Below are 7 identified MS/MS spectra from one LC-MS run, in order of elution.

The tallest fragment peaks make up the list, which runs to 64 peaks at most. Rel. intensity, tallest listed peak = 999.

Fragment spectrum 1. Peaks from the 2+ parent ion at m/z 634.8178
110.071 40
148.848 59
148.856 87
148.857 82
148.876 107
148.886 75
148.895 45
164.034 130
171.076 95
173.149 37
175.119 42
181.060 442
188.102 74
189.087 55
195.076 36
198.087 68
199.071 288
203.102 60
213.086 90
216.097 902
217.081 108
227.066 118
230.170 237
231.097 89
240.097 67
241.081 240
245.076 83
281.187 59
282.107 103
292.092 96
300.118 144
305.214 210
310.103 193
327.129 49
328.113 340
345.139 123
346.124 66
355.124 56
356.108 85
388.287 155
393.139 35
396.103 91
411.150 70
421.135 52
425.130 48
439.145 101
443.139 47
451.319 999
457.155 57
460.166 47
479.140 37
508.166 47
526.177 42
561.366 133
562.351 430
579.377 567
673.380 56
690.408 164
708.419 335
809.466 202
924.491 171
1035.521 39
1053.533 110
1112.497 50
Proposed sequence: SQEDTEQK[+304.2071] [99%]
Theoretical neutral mass: 1267.6217 Da | Stretches of unproven order: S1-Q2
Marked peaks:
110.071 40 none
148.848 59 none
148.856 87 none
148.857 82 none
148.876 107 none
148.886 75 none
148.895 45 none
164.034 130 none
171.076 95 none
173.149 37 none
175.119 42 none
181.060 442 none
188.102 74 a2
189.087 55 int DT-CO
195.076 36 none
198.087 68 b2-H2O
199.071 288 b2-NH3
203.102 60 int TE-CO
213.086 90 int TE-H2O
216.097 902 b2
217.081 108 int DT
227.066 118 int ED-H2O
230.170 237 none
231.097 89 int TE
240.097 67 none
241.081 240 none
245.076 83 int ED
281.187 59 none
282.107 103 none
292.092 96 none
300.118 144 none
305.214 210 tag ion
310.103 193 none
327.129 49 b3-H2O
328.113 340 b3-NH3
345.139 123 b3
346.124 66 int EDT
355.124 56 none
356.108 85 none
388.287 155 none
393.139 35 none
396.103 91 none
411.150 70 none
421.135 52 none
425.130 48 none
439.145 101 none
443.139 47 b4-NH3
451.319 999 y1
457.155 57 none
460.166 47 b4
479.140 37 none
508.166 47 none
526.177 42 none
561.366 133 y2-H2O
562.351 430 y2-NH3
579.377 567 y2
673.380 56 none
690.408 164 y3-H2O
708.419 335 y3
809.466 202 y4
924.491 171 y5
1035.521 39 y6-H2O
1053.533 110 y6
1112.497 50 none

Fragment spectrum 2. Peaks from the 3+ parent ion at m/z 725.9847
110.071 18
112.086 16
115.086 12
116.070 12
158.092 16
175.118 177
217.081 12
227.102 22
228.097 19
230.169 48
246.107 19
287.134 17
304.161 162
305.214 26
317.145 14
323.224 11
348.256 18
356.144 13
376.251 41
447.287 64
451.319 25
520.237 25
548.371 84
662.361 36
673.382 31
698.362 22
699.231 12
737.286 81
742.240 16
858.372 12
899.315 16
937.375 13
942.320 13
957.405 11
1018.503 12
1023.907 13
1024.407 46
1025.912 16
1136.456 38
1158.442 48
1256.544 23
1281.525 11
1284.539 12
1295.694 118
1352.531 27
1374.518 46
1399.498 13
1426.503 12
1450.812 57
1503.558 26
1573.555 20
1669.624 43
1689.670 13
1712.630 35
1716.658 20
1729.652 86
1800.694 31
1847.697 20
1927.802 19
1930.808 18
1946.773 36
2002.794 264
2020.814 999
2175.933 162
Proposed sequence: [+304.2071]-AAPEESEAQAEGC[+57.0215]SEER with a sodium ion in place of a proton (+21.982 Da); the site is not settled [90%]
Marked peaks:
110.071 18 none
112.086 16 immonium R-NH3
115.086 12 none
116.070 12 none
158.092 16 y1-NH3
175.118 177 y1
217.081 12 none
227.102 22 none
228.097 19 none
230.169 48 none
246.107 19 none
287.134 17 y2-NH3
304.161 162 y2
305.214 26 tag ion
317.145 14 none
323.224 11 none
348.256 18 a1
356.144 13 int PEE
376.251 41 b1
447.287 64 b2
451.319 25 none
520.237 25 y4
548.371 84 none
662.361 36 none
673.382 31 b4
698.362 22 none
699.231 12 none
737.286 81 y6
742.240 16 none
858.372 12 none
899.315 16 none
937.375 13 none
942.320 13 none
957.405 11 none
1018.503 12 none
1023.907 13 none
1024.407 46 none
1025.912 16 none
1136.456 38 y10
1158.442 48 none
1256.544 23 none
1281.525 11 none
1284.539 12 none
1295.694 118 none
1352.531 27 none
1374.518 46 y12
1399.498 13 none
1426.503 12 none
1450.812 57 none
1503.558 26 y13
1573.555 20 none
1669.624 43 none
1689.670 13 none
1712.630 35 y15-NH3
1716.658 20 none
1729.652 86 y15
1800.694 31 y16
1847.697 20 none
1927.802 19 none
1930.808 18 none
1946.773 36 none
2002.794 264 none
2020.814 999 none
2175.933 162 prec

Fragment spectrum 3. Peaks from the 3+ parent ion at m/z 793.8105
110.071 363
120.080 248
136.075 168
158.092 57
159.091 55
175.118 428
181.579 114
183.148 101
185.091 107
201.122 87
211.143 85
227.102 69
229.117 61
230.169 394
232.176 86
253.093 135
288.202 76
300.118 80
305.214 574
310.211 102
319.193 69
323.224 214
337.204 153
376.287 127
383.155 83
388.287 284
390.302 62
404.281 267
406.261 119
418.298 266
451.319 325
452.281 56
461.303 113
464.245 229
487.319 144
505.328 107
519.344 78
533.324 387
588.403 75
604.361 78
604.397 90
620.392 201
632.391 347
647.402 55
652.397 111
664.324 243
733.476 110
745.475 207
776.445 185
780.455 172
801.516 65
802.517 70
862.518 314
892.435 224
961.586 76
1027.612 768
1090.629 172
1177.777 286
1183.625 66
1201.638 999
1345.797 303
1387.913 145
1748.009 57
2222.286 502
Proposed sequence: [+304.2071]-VEVIK[+304.2071]PLVVEAETTSR via the M+1 peak [99%]
Theoretical neutral mass: 2377.4078 Da | Stretches of unproven order: P6-L7, V9-E10, A11-E12, T13-S15
Marked peaks:
110.071 363 none
120.080 248 none
136.075 168 none
158.092 57 y1-NH3
159.091 55 none
175.118 428 y1
181.579 114 none
183.148 101 none
185.091 107 none
201.122 87 none
211.143 85 none
227.102 69 none
229.117 61 none
230.169 394 none
232.176 86 none
253.093 135 none
288.202 76 none
300.118 80 none
305.214 574 tag ion
310.211 102 int PLV
319.193 69 none
323.224 214 none
337.204 153 none
376.287 127 a1
383.155 83 none
388.287 284 none
390.302 62 none
404.281 267 b1
406.261 119 none
418.298 266 none
451.319 325 none
452.281 56 none
461.303 113 none
464.245 229 y4
487.319 144 none
505.328 107 a2
519.344 78 none
533.324 387 b2
588.403 75 none
604.361 78 none
604.397 90 a3
620.392 201 none
632.391 347 b3
647.402 55 none
652.397 111 none
664.324 243 y6
733.476 110 none
745.475 207 b4
776.445 185 none
780.455 172 none
801.516 65 none
802.517 70 none
862.518 314 none
892.435 224 y8
961.586 76 none
1027.612 768 none
1090.629 172 none
1177.777 286 b5
1183.625 66 y11-H2O
1201.638 999 y11
1345.797 303 none
1387.913 145 b7
1748.009 57 none
2222.286 502 none

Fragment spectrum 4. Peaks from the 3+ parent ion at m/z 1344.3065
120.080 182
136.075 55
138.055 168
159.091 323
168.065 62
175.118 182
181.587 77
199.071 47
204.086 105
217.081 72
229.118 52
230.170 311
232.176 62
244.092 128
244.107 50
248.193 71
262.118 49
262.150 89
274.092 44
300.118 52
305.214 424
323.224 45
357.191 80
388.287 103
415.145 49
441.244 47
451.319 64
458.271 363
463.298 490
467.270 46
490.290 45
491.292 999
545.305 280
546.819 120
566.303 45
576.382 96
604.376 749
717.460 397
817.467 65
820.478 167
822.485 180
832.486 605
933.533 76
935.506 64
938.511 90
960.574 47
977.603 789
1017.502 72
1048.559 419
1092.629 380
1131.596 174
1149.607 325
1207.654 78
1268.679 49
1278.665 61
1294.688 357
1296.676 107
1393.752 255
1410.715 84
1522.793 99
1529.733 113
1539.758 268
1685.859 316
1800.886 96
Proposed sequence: [+304.2071]-WILDTDTFNEWMNEEDYEVSDDK[+304.2071]SPVSR via the M+2 peak [98%]
Theoretical neutral mass: 4027.8919 Da | Stretches of unproven order: W11-E15, P25-V26
Marked peaks:
120.080 182 immonium F
136.075 55 immonium Y
138.055 168 none
159.091 323 immonium W
168.065 62 none
175.118 182 y1
181.587 77 none
199.071 47 int DT-H2O
204.086 105 none
217.081 72 int DT
229.118 52 int LD
230.170 311 none
232.176 62 none
244.092 128 int NE
244.107 50 none
248.193 71 none
262.118 49 int FN
262.150 89 y2
274.092 44 none
300.118 52 none
305.214 424 tag ion
323.224 45 none
357.191 80 none
388.287 103 none
415.145 49 none
441.244 47 y4-NH3
451.319 64 none
458.271 363 y4
463.298 490 a1
467.270 46 none
490.290 45 none
491.292 999 b1
545.305 280 y5
546.819 120 y7++
566.303 45 none
576.382 96 a2
604.376 749 b2
717.460 397 b3
817.467 65 none
820.478 167 none
822.485 180 none
832.486 605 b4
933.533 76 b5
935.506 64 none
938.511 90 none
960.574 47 y6-NH3
977.603 789 y6
1017.502 72 none
1048.559 419 b6
1092.629 380 y7
1131.596 174 b7-H2O
1149.607 325 b7
1207.654 78 y8
1268.679 49 a8
1278.665 61 b8-H2O
1294.688 357 y9
1296.676 107 b8
1393.752 255 y10
1410.715 84 b9
1522.793 99 y11
1529.733 113 none
1539.758 268 b10
1685.859 316 y12
1800.886 96 y13

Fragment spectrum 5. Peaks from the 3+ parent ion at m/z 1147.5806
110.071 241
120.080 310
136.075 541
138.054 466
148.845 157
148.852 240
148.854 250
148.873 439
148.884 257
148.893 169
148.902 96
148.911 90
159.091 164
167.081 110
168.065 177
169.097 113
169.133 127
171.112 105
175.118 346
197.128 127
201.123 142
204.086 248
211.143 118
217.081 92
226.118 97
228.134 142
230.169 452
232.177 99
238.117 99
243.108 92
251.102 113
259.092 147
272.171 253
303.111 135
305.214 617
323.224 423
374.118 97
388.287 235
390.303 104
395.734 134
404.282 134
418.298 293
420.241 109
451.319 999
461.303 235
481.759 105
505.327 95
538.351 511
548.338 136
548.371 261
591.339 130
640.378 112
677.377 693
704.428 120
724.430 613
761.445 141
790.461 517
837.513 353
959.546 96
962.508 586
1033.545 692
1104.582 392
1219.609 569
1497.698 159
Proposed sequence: [+304.2071]-GVSEIGDAADYDEELYVAGNMVIWSK[+304.2071] via the M+1 peak [98%]
Theoretical neutral mass: 3438.7150 Da | Stretches of unproven order: G1-V2, G6-D7, Y11-D12, E13-G19, N20-V22
Marked peaks:
110.071 241 none
120.080 310 none
136.075 541 immonium Y
138.054 466 none
148.845 157 none
148.852 240 none
148.854 250 none
148.873 439 none
148.884 257 none
148.893 169 none
148.902 96 none
148.911 90 none
159.091 164 immonium W
167.081 110 none
168.065 177 none
169.097 113 none
169.133 127 none
171.112 105 int IG
175.118 346 none
197.128 127 none
201.123 142 none
204.086 248 none
211.143 118 none
217.081 92 int SE
226.118 97 none
228.134 142 int VAG
230.169 452 none
232.177 99 none
238.117 99 none
243.108 92 int AGN
251.102 113 none
259.092 147 int EE
272.171 253 none
303.111 135 int GNM
305.214 617 tag ion
323.224 423 none
374.118 97 int DEE
388.287 235 none
390.303 104 none
395.734 134 none
404.282 134 none
418.298 293 none
420.241 109 none
451.319 999 y1
461.303 235 b2
481.759 105 none
505.327 95 none
538.351 511 y2
548.338 136 b3
548.371 261 none
591.339 130 y7++
640.378 112 none
677.377 693 b4
704.428 120 none
724.430 613 y3
761.445 141 none
790.461 517 b5
837.513 353 y4
959.546 96 none
962.508 586 b7
1033.545 692 b8
1104.582 392 b9
1219.609 569 b10
1497.698 159 b12

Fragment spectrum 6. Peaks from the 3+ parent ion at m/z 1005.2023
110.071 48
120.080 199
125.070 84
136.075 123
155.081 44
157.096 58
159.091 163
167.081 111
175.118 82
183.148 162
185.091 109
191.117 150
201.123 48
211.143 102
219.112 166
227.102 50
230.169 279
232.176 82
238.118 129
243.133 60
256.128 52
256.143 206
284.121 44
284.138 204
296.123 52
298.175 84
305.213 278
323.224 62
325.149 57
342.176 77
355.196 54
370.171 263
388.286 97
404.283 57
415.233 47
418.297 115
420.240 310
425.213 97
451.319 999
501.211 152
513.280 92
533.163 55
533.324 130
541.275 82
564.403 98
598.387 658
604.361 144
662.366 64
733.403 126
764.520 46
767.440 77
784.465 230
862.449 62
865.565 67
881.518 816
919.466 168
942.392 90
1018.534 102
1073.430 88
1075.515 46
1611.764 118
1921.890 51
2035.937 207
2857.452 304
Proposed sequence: [+304.2071]-DLAEEGVLEEAEFYNITSLIK[+304.2071] + a sodium ion in place of a proton (+21.982 Da) (site open) [90%]
Marked peaks:
110.071 48 none
120.080 199 immonium F
125.070 84 none
136.075 123 immonium Y
155.081 44 none
157.096 58 none
159.091 163 none
167.081 111 none
175.118 82 none
183.148 162 none
185.091 109 none
191.117 150 none
201.123 48 none
211.143 102 none
219.112 166 none
227.102 50 none
230.169 279 none
232.176 82 none
238.118 129 none
243.133 60 none
256.128 52 none
256.143 206 none
284.121 44 none
284.138 204 none
296.123 52 none
298.175 84 none
305.213 278 tag ion
323.224 62 none
325.149 57 none
342.176 77 none
355.196 54 none
370.171 263 none
388.286 97 none
404.283 57 none
415.233 47 none
418.297 115 none
420.240 310 b1
425.213 97 none
451.319 999 y1
501.211 152 none
513.280 92 none
533.163 55 none
533.324 130 b2
541.275 82 none
564.403 98 y2
598.387 658 none
604.361 144 b3
662.366 64 none
733.403 126 b4
764.520 46 y4
767.440 77 none
784.465 230 none
862.449 62 b5
865.565 67 y5
881.518 816 none
919.466 168 b6
942.392 90 none
1018.534 102 b7
1073.430 88 none
1075.515 46 none
1611.764 118 b12
1921.890 51 b14
2035.937 207 b15
2857.452 304 none

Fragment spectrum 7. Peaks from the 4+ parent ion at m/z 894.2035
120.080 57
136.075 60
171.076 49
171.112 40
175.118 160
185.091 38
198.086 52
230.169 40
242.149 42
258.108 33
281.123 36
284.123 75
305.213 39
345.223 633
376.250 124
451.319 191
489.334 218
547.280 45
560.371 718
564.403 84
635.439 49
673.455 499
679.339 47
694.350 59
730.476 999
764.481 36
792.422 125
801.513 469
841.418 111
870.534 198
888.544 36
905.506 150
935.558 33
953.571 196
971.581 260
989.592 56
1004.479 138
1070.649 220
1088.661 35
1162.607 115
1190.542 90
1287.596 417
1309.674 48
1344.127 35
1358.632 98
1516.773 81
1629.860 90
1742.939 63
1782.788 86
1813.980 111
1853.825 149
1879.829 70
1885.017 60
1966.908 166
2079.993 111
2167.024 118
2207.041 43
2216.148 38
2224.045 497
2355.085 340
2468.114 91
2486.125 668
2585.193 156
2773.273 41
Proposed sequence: [+304.2071]-ALALGASTVMMGSLLAATTEAPGEYFFSDGIR and a sodium ion in place of a proton (+21.982 Da), position not fixed by the fragments [90%]
Marked peaks:
120.080 57 immonium F
136.075 60 immonium Y
171.076 49 none
171.112 40 int LG
175.118 160 y1
185.091 38 none
198.086 52 none
230.169 40 none
242.149 42 int ALG
258.108 33 none
281.123 36 none
284.123 75 int PGE
305.213 39 tag ion
345.223 633 y3
376.250 124 b1
451.319 191 none
489.334 218 b2
547.280 45 y5
560.371 718 b3
564.403 84 none
635.439 49 none
673.455 499 b4
679.339 47 none
694.350 59 y6
730.476 999 b5
764.481 36 none
792.422 125 none
801.513 469 b6
841.418 111 y7
870.534 198 b7-H2O
888.544 36 b7
905.506 150 none
935.558 33 none
953.571 196 none
971.581 260 b8-H2O
989.592 56 b8
1004.479 138 y8
1070.649 220 b9-H2O
1088.661 35 b9
1162.607 115 none
1190.542 90 y10
1287.596 417 y11
1309.674 48 none
1344.127 35 none
1358.632 98 y12
1516.773 81 none
1629.860 90 none
1742.939 63 none
1782.788 86 y16
1813.980 111 none
1853.825 149 y17
1879.829 70 none
1885.017 60 none
1966.908 166 y18
2079.993 111 y19
2167.024 118 y20
2207.041 43 none
2216.148 38 b20
2224.045 497 y21
2355.085 340 y22
2468.114 91 y23-H2O
2486.125 668 y23
2585.193 156 y24
2773.273 41 y26

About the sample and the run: The sample was prepared from Mus musculus. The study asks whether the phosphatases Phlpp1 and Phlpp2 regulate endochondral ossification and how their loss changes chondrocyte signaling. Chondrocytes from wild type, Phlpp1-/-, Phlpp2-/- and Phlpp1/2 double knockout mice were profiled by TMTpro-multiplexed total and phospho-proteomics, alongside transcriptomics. The sample: material: chondrocytes; extract: total protein (unenriched); fraction: 11. Cleavage enzyme: trypsin. Mass spectrometer: Orbitrap Fusion Lumos.